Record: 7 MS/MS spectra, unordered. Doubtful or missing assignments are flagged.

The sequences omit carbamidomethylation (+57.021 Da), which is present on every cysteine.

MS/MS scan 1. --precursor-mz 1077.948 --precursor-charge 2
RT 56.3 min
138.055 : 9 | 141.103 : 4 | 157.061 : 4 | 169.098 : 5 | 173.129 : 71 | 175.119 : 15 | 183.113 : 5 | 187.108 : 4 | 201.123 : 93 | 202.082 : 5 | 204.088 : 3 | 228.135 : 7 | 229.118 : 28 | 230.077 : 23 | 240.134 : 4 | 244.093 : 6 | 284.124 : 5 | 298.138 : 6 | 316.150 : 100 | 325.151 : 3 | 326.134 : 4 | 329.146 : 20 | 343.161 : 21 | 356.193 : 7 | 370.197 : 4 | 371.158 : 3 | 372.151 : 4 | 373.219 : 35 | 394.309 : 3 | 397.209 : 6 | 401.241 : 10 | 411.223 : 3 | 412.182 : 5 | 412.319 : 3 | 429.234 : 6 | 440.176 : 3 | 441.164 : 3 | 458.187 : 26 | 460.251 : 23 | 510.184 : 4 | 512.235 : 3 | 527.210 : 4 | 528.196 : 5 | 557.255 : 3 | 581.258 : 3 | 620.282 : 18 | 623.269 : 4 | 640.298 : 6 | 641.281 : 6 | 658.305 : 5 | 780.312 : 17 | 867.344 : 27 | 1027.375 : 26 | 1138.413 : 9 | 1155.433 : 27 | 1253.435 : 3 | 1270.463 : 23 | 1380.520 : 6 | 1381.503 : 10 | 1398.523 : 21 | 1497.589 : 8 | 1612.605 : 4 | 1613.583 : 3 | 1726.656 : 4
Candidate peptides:
- SIDINDVQDQCSCCSPTR [confident]
Calculated monoisotopic mass: 2153.8776 Da
What each peak is:
138.055 : 9 [unassigned] | 141.103 : 4 [unassigned] | 157.061 : 4 [unassigned] | 169.098 : 5 [unassigned] | 173.129 : 71 [a2] | 175.119 : 15 [y1] | 183.113 : 5 [b2-H2O] | 187.108 : 4 [unassigned] | 201.123 : 93 [b2] | 202.082 : 5 [int ND-CO] | 204.088 : 3 [unassigned] | 228.135 : 7 [int IN] | 229.118 : 28 [int ID] | 230.077 : 23 [int ND] | 240.134 : 4 [unassigned] | 244.093 : 6 [int QD] | 284.124 : 5 [unassigned] | 298.138 : 6 [b3-H2O] | 316.150 : 100 [b3] | 325.151 : 3 [unassigned] | 326.134 : 4 [unassigned] | 329.146 : 20 [int NDV] | 343.161 : 21 [int DIN] | 356.193 : 7 [y3-NH3] | 370.197 : 4 [unassigned] | 371.158 : 3 [unassigned] | 372.151 : 4 [int QDQ] | 373.219 : 35 [y3] | 394.309 : 3 [unassigned] | 397.209 : 6 [unassigned] | 401.241 : 10 [a4] | 411.223 : 3 [b4-H2O] | 412.182 : 5 [unassigned] | 412.319 : 3 [unassigned] | 429.234 : 6 [b4] | 440.176 : 3 [unassigned] | 441.164 : 3 [unassigned] | 458.187 : 26 [int DIND] | 460.251 : 23 [y4] | 510.184 : 4 [unassigned] | 512.235 : 3 [unassigned] | 527.210 : 4 [unassigned] | 528.196 : 5 [unassigned] | 557.255 : 3 [unassigned] | 581.258 : 3 [unassigned] | 620.282 : 18 [y5] | 623.269 : 4 [unassigned] | 640.298 : 6 [b6-H2O] | 641.281 : 6 [b6-NH3] | 658.305 : 5 [b6] | 780.312 : 17 [y6] | 867.344 : 27 [y7] | 1027.375 : 26 [y8] | 1138.413 : 9 [y9-NH3] | 1155.433 : 27 [y9] | 1253.435 : 3 [y10-NH3] | 1270.463 : 23 [y10] | 1380.520 : 6 [y11-H2O] | 1381.503 : 10 [y11-NH3] | 1398.523 : 21 [y11] | 1497.589 : 8 [y12] | 1612.605 : 4 [y13] | 1613.583 : 3 [unassigned] | 1726.656 : 4 [y14]

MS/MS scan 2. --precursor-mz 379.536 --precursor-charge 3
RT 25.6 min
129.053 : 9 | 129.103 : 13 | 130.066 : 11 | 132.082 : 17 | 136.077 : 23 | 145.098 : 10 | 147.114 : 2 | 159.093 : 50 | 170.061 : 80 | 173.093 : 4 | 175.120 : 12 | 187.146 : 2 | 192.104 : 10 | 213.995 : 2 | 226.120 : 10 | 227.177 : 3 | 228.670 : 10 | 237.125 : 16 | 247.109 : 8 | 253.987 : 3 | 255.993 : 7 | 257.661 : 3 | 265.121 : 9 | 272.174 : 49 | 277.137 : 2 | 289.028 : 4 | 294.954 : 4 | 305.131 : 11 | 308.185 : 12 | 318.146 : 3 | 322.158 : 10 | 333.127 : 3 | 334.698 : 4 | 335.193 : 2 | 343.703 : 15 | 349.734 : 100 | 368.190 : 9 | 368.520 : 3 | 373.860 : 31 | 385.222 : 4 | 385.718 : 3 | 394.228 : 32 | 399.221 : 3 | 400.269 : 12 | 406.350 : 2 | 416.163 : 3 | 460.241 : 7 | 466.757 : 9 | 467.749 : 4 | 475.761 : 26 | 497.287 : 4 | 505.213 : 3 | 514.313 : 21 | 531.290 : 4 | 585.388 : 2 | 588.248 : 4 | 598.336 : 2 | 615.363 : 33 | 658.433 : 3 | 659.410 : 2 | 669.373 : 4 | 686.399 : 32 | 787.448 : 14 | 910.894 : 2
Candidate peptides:
- WYTATNKPR [confident]
Calculated monoisotopic mass: 1135.5774 Da
What each peak is:
129.053 : 9 [unassigned] | 129.103 : 13 [unassigned] | 130.066 : 11 [unassigned] | 132.082 : 17 [unassigned] | 136.077 : 23 [Y immonium] | 145.098 : 10 [int TA-CO] | 147.114 : 2 [unassigned] | 159.093 : 50 [W immonium] | 170.061 : 80 [unassigned] | 173.093 : 4 [int TA] | 175.120 : 12 [y1] | 187.146 : 2 [unassigned] | 192.104 : 10 [unassigned] | 213.995 : 2 [unassigned] | 226.120 : 10 [unassigned] | 227.177 : 3 [unassigned] | 228.670 : 10 [unassigned] | 237.125 : 16 [int YT-CO] | 247.109 : 8 [int YT-H2O] | 253.987 : 3 [unassigned] | 255.993 : 7 [unassigned] | 257.661 : 3 [y4++] | 265.121 : 9 [int YT] | 272.174 : 49 [y2] | 277.137 : 2 [unassigned] | 289.028 : 4 [unassigned] | 294.954 : 4 [unassigned] | 305.131 : 11 [unassigned] | 308.185 : 12 [y5++] | 318.146 : 3 [unassigned] | 322.158 : 10 [a2] | 333.127 : 3 [unassigned] | 334.698 : 4 [y6-H2O++] | 335.193 : 2 [y6-NH3++] | 343.703 : 15 [y6++] | 349.734 : 100 [unassigned] | 368.190 : 9 [unassigned] | 368.520 : 3 [unassigned] | 373.860 : 31 [precursor-NH3+++] | 385.222 : 4 [y7-H2O++] | 385.718 : 3 [y7-NH3++] | 394.228 : 32 [y7++] | 399.221 : 3 [unassigned] | 400.269 : 12 [y3] | 406.350 : 2 [unassigned] | 416.163 : 3 [unassigned] | 460.241 : 7 [unassigned] | 466.757 : 9 [y8-H2O++] | 467.749 : 4 [unassigned] | 475.761 : 26 [y8++] | 497.287 : 4 [y4-NH3] | 505.213 : 3 [unassigned] | 514.313 : 21 [y4] | 531.290 : 4 [unassigned] | 585.388 : 2 [unassigned] | 588.248 : 4 [unassigned] | 598.336 : 2 [y5-NH3] | 615.363 : 33 [y5] | 658.433 : 3 [unassigned] | 659.410 : 2 [unassigned] | 669.373 : 4 [y6-NH3] | 686.399 : 32 [y6] | 787.448 : 14 [y7] | 910.894 : 2 [unassigned]

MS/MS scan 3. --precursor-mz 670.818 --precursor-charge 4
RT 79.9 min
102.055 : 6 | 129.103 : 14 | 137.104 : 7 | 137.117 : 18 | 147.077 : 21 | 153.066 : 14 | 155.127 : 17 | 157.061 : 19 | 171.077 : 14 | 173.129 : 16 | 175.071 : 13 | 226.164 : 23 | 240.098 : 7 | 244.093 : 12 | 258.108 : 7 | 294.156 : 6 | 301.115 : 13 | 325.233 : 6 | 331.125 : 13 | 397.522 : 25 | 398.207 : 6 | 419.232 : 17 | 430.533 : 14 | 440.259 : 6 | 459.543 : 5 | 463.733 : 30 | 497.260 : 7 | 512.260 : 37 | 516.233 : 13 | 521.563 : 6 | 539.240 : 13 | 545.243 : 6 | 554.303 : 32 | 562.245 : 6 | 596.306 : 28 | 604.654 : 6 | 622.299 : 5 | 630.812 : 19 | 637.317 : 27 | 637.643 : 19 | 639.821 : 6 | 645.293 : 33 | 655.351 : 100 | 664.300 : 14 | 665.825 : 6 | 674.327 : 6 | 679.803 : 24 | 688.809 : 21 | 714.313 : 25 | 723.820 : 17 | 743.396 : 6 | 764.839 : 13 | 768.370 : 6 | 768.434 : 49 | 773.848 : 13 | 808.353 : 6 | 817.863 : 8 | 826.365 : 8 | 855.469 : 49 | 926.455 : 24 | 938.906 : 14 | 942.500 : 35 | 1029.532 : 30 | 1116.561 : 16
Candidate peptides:
- [Carbamyl]-VLPSHPPHHTAALYSSSSMDTHHK [possible]
What each peak is:
102.055 : 6 [unassigned] | 129.103 : 14 [y1-H2O] | 137.104 : 7 [unassigned] | 137.117 : 18 [unassigned] | 147.077 : 21 [unassigned] | 153.066 : 14 [unassigned] | 155.127 : 17 [unassigned] | 157.061 : 19 [unassigned] | 171.077 : 14 [unassigned] | 173.129 : 16 [unassigned] | 175.071 : 13 [unassigned] | 226.164 : 23 [unassigned] | 240.098 : 7 [unassigned] | 244.093 : 12 [unassigned] | 258.108 : 7 [unassigned] | 294.156 : 6 [unassigned] | 301.115 : 13 [unassigned] | 325.233 : 6 [unassigned] | 331.125 : 13 [unassigned] | 397.522 : 25 [unassigned] | 398.207 : 6 [unassigned] | 419.232 : 17 [unassigned] | 430.533 : 14 [unassigned] | 440.259 : 6 [b4] | 459.543 : 5 [unassigned] | 463.733 : 30 [unassigned] | 497.260 : 7 [unassigned] | 512.260 : 37 [unassigned] | 516.233 : 13 [unassigned] | 521.563 : 6 [unassigned] | 539.240 : 13 [unassigned] | 545.243 : 6 [unassigned] | 554.303 : 32 [unassigned] | 562.245 : 6 [unassigned] | 596.306 : 28 [unassigned] | 604.654 : 6 [unassigned] | 622.299 : 5 [unassigned] | 630.812 : 19 [unassigned] | 637.317 : 27 [y5] | 637.643 : 19 [unassigned] | 639.821 : 6 [unassigned] | 645.293 : 33 [unassigned] | 655.351 : 100 [unassigned] | 664.300 : 14 [unassigned] | 665.825 : 6 [unassigned] | 674.327 : 6 [unassigned] | 679.803 : 24 [unassigned] | 688.809 : 21 [unassigned] | 714.313 : 25 [unassigned] | 723.820 : 17 [y13-NH3++] | 743.396 : 6 [unassigned] | 764.839 : 13 [unassigned] | 768.370 : 6 [unassigned] | 768.434 : 49 [unassigned] | 773.848 : 13 [unassigned] | 808.353 : 6 [unassigned] | 817.863 : 8 [unassigned] | 826.365 : 8 [unassigned] | 855.469 : 49 [unassigned] | 926.455 : 24 [unassigned] | 938.906 : 14 [unassigned] | 942.500 : 35 [unassigned] | 1029.532 : 30 [unassigned] | 1116.561 : 16 [unassigned]

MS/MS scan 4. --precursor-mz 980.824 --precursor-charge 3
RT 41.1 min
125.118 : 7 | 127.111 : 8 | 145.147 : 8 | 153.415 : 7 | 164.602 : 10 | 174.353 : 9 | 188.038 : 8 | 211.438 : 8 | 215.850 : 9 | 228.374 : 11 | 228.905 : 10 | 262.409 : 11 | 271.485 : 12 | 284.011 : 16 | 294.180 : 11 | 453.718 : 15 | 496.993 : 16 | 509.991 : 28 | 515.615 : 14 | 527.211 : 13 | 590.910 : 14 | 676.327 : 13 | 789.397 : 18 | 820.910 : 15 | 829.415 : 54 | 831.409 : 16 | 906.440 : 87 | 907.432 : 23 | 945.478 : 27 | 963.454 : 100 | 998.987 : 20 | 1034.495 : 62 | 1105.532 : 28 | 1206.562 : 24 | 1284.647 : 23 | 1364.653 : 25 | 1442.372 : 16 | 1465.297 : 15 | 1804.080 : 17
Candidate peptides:
- GVPSEGPAHIPPGSPPVSATAAGPEASFEAR [probable]
Calculated monoisotopic mass: 2939.4413 Da
What each peak is:
125.118 : 7 [unassigned] | 127.111 : 8 [unassigned] | 145.147 : 8 [unassigned] | 153.415 : 7 [unassigned] | 164.602 : 10 [unassigned] | 174.353 : 9 [unassigned] | 188.038 : 8 [unassigned] | 211.438 : 8 [unassigned] | 215.850 : 9 [unassigned] | 228.374 : 11 [unassigned] | 228.905 : 10 [unassigned] | 262.409 : 11 [unassigned] | 271.485 : 12 [unassigned] | 284.011 : 16 [unassigned] | 294.180 : 11 [int PPV] | 453.718 : 15 [y8++] | 496.993 : 16 [unassigned] | 509.991 : 28 [unassigned] | 515.615 : 14 [unassigned] | 527.211 : 13 [unassigned] | 590.910 : 14 [unassigned] | 676.327 : 13 [unassigned] | 789.397 : 18 [unassigned] | 820.910 : 15 [y17-NH3++] | 829.415 : 54 [y17++] | 831.409 : 16 [unassigned] | 906.440 : 87 [y8] | 907.432 : 23 [unassigned] | 945.478 : 27 [b10] | 963.454 : 100 [y9] | 998.987 : 20 [unassigned] | 1034.495 : 62 [y10] | 1105.532 : 28 [y11] | 1206.562 : 24 [y12] | 1284.647 : 23 [unassigned] | 1364.653 : 25 [y14] | 1442.372 : 16 [unassigned] | 1465.297 : 15 [unassigned] | 1804.080 : 17 [unassigned]

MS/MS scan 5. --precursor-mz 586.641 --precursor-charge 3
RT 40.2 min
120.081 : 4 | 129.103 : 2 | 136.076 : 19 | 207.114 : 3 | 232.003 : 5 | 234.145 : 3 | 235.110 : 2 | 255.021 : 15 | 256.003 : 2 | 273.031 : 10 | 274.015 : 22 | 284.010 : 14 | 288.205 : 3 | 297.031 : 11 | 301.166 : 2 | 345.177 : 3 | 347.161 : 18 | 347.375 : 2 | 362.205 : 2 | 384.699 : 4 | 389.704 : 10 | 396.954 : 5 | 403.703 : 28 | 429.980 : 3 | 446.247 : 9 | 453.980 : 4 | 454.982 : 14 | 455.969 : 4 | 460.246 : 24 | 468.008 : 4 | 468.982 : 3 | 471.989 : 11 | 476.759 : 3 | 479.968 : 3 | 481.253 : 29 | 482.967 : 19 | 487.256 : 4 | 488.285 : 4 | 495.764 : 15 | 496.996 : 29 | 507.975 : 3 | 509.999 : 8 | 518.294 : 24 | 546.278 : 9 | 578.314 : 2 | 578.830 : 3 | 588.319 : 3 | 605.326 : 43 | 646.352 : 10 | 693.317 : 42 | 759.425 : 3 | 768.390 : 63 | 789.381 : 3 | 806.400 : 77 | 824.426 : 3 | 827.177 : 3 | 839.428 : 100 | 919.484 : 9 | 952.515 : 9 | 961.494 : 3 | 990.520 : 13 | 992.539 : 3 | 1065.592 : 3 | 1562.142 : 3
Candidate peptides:
- RQFGGM[Oxidation]LLAYSGVQSK [confident]
Calculated monoisotopic mass: 1756.8930 Da
What each peak is:
120.081 : 4 [F immonium] | 129.103 : 2 [y1-H2O] | 136.076 : 19 [Y immonium] | 207.114 : 3 [int AY-CO] | 232.003 : 5 [unassigned] | 234.145 : 3 [y2] | 235.110 : 2 [int AY] | 255.021 : 15 [unassigned] | 256.003 : 2 [unassigned] | 273.031 : 10 [unassigned] | 274.015 : 22 [unassigned] | 284.010 : 14 [unassigned] | 288.205 : 3 [unassigned] | 297.031 : 11 [unassigned] | 301.166 : 2 [unassigned] | 345.177 : 3 [y3-NH3] | 347.161 : 18 [b6++] | 347.375 : 2 [unassigned] | 362.205 : 2 [y3] | 384.699 : 4 [y7++] | 389.704 : 10 [unassigned] | 396.954 : 5 [unassigned] | 403.703 : 28 [b7++] | 429.980 : 3 [unassigned] | 446.247 : 9 [unassigned] | 453.980 : 4 [unassigned] | 454.982 : 14 [unassigned] | 455.969 : 4 [unassigned] | 460.246 : 24 [b8++] | 468.008 : 4 [unassigned] | 468.982 : 3 [unassigned] | 471.989 : 11 [unassigned] | 476.759 : 3 [y9++] | 479.968 : 3 [unassigned] | 481.253 : 29 [unassigned] | 482.967 : 19 [unassigned] | 487.256 : 4 [b9-NH3++] | 488.285 : 4 [unassigned] | 495.764 : 15 [b9++] | 496.996 : 29 [unassigned] | 507.975 : 3 [unassigned] | 509.999 : 8 [unassigned] | 518.294 : 24 [y5] | 546.278 : 9 [b5] | 578.314 : 2 [unassigned] | 578.830 : 3 [unassigned] | 588.319 : 3 [unassigned] | 605.326 : 43 [y6] | 646.352 : 10 [unassigned] | 693.317 : 42 [b6] | 759.425 : 3 [unassigned] | 768.390 : 63 [y7] | 789.381 : 3 [unassigned] | 806.400 : 77 [b7] | 824.426 : 3 [unassigned] | 827.177 : 3 [unassigned] | 839.428 : 100 [y8] | 919.484 : 9 [b8] | 952.515 : 9 [y9] | 961.494 : 3 [unassigned] | 990.520 : 13 [b9] | 992.539 : 3 [unassigned] | 1065.592 : 3 [y10] | 1562.142 : 3 [unassigned]

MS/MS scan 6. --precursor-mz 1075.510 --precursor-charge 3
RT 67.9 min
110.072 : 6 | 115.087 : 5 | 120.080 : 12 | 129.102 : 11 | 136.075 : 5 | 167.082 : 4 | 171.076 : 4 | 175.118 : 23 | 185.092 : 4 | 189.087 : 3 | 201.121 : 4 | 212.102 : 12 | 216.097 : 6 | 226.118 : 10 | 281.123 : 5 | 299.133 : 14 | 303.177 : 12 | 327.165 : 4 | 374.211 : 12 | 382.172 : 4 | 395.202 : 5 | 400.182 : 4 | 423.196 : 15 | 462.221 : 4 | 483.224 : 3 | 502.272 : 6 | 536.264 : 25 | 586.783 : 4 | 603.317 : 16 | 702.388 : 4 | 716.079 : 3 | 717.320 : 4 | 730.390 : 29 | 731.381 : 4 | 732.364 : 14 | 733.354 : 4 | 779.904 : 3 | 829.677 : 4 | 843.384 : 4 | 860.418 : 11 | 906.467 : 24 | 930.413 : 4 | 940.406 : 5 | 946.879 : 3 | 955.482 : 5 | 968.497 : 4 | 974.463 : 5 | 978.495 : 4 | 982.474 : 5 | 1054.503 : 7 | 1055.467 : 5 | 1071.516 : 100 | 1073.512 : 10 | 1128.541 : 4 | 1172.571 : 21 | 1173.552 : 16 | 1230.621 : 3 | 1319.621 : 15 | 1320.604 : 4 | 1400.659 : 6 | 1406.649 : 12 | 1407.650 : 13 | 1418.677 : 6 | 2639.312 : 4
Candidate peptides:
- AVDHPPLPQTSSSTPSN[Deamidated]TSFTPNQETQAQR [likely]
- AVDHPPLPQTSSSTPSNTSFTPNQETQAQR with an M+1 precursor [unlikely]
A deamidated peptide is hard to tell from a heavier isotope of the unmodified one.
What each peak is, assuming the first:
110.072 : 6 [H immonium] | 115.087 : 5 [unassigned] | 120.080 : 12 [F immonium] | 129.102 : 11 [unassigned] | 136.075 : 5 [unassigned] | 167.082 : 4 [int PS-H2O] | 171.076 : 4 [int TS-H2O] | 175.118 : 23 [y1] | 185.092 : 4 [int PS] | 189.087 : 3 [int TS] | 201.121 : 4 [unassigned] | 212.102 : 12 [b4++] | 216.097 : 6 [unassigned] | 226.118 : 10 [int PQ] | 281.123 : 5 [unassigned] | 299.133 : 14 [unassigned] | 303.177 : 12 [y2] | 327.165 : 4 [int PQT] | 374.211 : 12 [y3] | 382.172 : 4 [unassigned] | 395.202 : 5 [a4] | 400.182 : 4 [unassigned] | 423.196 : 15 [b4] | 462.221 : 4 [unassigned] | 483.224 : 3 [unassigned] | 502.272 : 6 [y4] | 536.264 : 25 [y9++] | 586.783 : 4 [y10++] | 603.317 : 16 [y5] | 702.388 : 4 [a7] | 716.079 : 3 [unassigned] | 717.320 : 4 [unassigned] | 730.390 : 29 [b7] | 731.381 : 4 [unassigned] | 732.364 : 14 [y6] | 733.354 : 4 [unassigned] | 779.904 : 3 [unassigned] | 829.677 : 4 [unassigned] | 843.384 : 4 [y7-NH3] | 860.418 : 11 [y7] | 906.467 : 24 [unassigned] | 930.413 : 4 [unassigned] | 940.406 : 5 [unassigned] | 946.879 : 3 [unassigned] | 955.482 : 5 [b9] | 968.497 : 4 [unassigned] | 974.463 : 5 [y8] | 978.495 : 4 [unassigned] | 982.474 : 5 [unassigned] | 1054.503 : 7 [y9-NH3] | 1055.467 : 5 [unassigned] | 1071.516 : 100 [y9] | 1073.512 : 10 [unassigned] | 1128.541 : 4 [unassigned] | 1172.571 : 21 [y10] | 1173.552 : 16 [unassigned] | 1230.621 : 3 [b12] | 1319.621 : 15 [y11] | 1320.604 : 4 [unassigned] | 1400.659 : 6 [b14-H2O] | 1406.649 : 12 [y12] | 1407.650 : 13 [y12 M+1] | 1418.677 : 6 [b14] | 2639.312 : 4 [unassigned]

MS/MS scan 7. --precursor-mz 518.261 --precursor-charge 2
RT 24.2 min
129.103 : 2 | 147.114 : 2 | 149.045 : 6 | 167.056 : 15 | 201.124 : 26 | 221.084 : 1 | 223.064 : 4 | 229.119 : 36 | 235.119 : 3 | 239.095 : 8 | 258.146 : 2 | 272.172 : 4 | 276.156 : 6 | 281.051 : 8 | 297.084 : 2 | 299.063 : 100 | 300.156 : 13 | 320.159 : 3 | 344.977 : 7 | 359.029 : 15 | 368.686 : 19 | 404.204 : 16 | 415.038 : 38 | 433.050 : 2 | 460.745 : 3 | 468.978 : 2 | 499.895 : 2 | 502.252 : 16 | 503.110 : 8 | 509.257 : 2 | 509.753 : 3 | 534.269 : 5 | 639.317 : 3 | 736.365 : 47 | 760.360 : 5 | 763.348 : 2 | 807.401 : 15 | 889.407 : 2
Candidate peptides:
- DLAPHPEEK [confident]
Calculated monoisotopic mass: 1034.5033 Da
What each peak is:
129.103 : 2 [y1-H2O] | 147.114 : 2 [y1] | 149.045 : 6 [unassigned] | 167.056 : 15 [unassigned] | 201.124 : 26 [a2] | 221.084 : 1 [unassigned] | 223.064 : 4 [unassigned] | 229.119 : 36 [b2] | 235.119 : 3 [int PH] | 239.095 : 8 [unassigned] | 258.146 : 2 [y2-H2O] | 272.172 : 4 [unassigned] | 276.156 : 6 [y2] | 281.051 : 8 [unassigned] | 297.084 : 2 [unassigned] | 299.063 : 100 [unassigned] | 300.156 : 13 [b3] | 320.159 : 3 [y5++] | 344.977 : 7 [unassigned] | 359.029 : 15 [unassigned] | 368.686 : 19 [y6++] | 404.204 : 16 [y7++] | 415.038 : 38 [unassigned] | 433.050 : 2 [unassigned] | 460.745 : 3 [y8++] | 468.978 : 2 [unassigned] | 499.895 : 2 [unassigned] | 502.252 : 16 [y4] | 503.110 : 8 [unassigned] | 509.257 : 2 [precursor-H2O++] | 509.753 : 3 [precursor-NH3++] | 534.269 : 5 [b5] | 639.317 : 3 [y5] | 736.365 : 47 [y6] | 760.360 : 5 [b7] | 763.348 : 2 [unassigned] | 807.401 : 15 [y7] | 889.407 : 2 [b8]

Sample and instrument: The sample under study is from Homo sapiens. Fragmentation technique: HCD.